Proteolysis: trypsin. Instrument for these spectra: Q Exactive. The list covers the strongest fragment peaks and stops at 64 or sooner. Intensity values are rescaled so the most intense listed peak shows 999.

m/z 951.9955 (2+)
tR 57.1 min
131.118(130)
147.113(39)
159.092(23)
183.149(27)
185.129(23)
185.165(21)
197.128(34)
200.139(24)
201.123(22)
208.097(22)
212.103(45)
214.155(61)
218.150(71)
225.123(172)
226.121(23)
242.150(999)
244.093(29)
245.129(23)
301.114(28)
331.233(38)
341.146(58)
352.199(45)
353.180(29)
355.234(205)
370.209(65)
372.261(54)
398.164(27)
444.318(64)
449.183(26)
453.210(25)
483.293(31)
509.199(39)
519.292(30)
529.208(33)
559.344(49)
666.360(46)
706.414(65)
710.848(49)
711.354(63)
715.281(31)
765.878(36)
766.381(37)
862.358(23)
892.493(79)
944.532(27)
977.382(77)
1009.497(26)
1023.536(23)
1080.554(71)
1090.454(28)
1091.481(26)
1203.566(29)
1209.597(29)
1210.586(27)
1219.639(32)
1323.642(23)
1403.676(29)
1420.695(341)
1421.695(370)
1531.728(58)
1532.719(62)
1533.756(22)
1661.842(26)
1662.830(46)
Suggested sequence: IQIQPNEGMWFDLLAK
Certainty: confident, 99%
Modifications: none; Backbone bonds with an ion: 14 of 15; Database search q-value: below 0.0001; Measured neutral mass: 1901.976 Da; Order not fixed by the main ion series: I1-Q2
Peak identities: 242.15: b2; 1421.70: y12 M+1; 1420.70: y12; 355.23: b3; 225.12: b2-NH3; 892.49: y7; 218.15: y2; 1080.55: y9; 370.21: internal QIQ; 706.41: y6; 444.32: y4; 711.35: y12++ M+1; 1532.72: y13-NH3 M+1; 214.16: a2; 1531.73: y13-NH3; 341.15: internal PNE; 710.85: y12++; 559.34: y5; 212.10: internal PN; 147.11: y1; 331.23: y3; 766.38: y13-H2O++ M+1; 765.88: y13-H2O++; 529.21: internal PNEGM; 483.29: b4; 1209.60: y10; 244.09: internal NE; 1403.68: y12-NH3; 301.11: internal NEG; 398.16: internal PNEG; 449.18: internal WFD; 1661.84: y14; 200.14: y2-H2O; 1023.54: y8; 159.09: imm(W); 185.13: internal LA; 1323.64: y11; 201.12: y2-NH3